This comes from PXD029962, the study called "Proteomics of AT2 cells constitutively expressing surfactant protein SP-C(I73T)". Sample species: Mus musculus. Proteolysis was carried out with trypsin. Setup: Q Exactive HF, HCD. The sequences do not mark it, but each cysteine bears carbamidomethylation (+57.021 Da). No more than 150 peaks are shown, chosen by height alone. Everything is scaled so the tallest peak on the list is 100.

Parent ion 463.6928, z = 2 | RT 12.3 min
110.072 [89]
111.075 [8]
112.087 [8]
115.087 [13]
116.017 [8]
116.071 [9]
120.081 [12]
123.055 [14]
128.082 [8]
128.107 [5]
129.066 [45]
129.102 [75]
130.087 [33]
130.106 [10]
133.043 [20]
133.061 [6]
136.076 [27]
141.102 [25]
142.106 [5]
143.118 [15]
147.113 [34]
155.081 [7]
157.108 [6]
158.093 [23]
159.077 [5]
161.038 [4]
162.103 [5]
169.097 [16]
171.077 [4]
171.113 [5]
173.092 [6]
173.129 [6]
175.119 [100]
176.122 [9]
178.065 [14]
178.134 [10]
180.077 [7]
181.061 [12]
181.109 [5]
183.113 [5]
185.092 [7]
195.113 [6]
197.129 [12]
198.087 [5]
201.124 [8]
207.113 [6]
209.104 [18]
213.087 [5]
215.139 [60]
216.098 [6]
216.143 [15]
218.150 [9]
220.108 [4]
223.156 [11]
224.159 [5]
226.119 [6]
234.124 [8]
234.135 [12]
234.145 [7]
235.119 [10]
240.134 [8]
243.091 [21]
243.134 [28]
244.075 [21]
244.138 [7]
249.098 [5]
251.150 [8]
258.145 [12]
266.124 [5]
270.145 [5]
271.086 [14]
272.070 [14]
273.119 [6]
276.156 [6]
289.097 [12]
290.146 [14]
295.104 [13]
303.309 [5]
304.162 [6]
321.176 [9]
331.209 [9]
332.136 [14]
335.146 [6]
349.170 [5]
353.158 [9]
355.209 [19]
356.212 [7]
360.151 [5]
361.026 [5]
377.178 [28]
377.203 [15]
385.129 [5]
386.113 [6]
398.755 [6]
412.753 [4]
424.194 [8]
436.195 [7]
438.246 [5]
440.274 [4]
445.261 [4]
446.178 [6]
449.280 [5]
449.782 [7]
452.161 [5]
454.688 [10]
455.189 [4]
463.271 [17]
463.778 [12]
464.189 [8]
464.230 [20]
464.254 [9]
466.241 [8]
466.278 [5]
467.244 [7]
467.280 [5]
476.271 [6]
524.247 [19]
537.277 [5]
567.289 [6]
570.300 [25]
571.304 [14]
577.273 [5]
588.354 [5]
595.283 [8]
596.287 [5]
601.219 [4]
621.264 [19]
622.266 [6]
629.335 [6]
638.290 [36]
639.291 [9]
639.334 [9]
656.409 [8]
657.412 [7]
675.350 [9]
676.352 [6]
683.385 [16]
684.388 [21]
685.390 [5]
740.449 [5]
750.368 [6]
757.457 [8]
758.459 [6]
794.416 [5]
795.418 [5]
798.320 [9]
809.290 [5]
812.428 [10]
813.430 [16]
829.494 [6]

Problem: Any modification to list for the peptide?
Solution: No modifications to list.

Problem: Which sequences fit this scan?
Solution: QCNFSDR [99%]

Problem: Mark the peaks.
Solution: [(175.119, "y1"), (290.146, "y2"), (377.178, "y3"), (524.247, "y4"), (638.290, "y5"), (798.320, "y6"), (289.097, "b2"), (157.108, "y1-H2O"), (158.093, "y1-NH3"), (273.119, "y2-NH3"), (360.151, "y3-NH3"), (621.264, "y5-NH3"), (271.086, "b2-H2O"), (272.070, "b2-NH3"), (385.129, "b3-H2O"), (386.113, "b3-NH3"), (454.688, "precursor-H2O++"), (112.087, "immonium R-NH3"), (120.081, "immonium F"), (133.043, "immonium C(cam)"), (176.122, "y1 iso1"), (455.189, "precursor-H2O++ iso1"), (622.266, "y5-NH3 iso1"), (639.291, "y5 iso1")]
Probably co-isolated: CQYVTEK [z=2] - y1 147.113, y2 276.156, y3 377.203, b3 452.161, y4 476.271, y5 639.334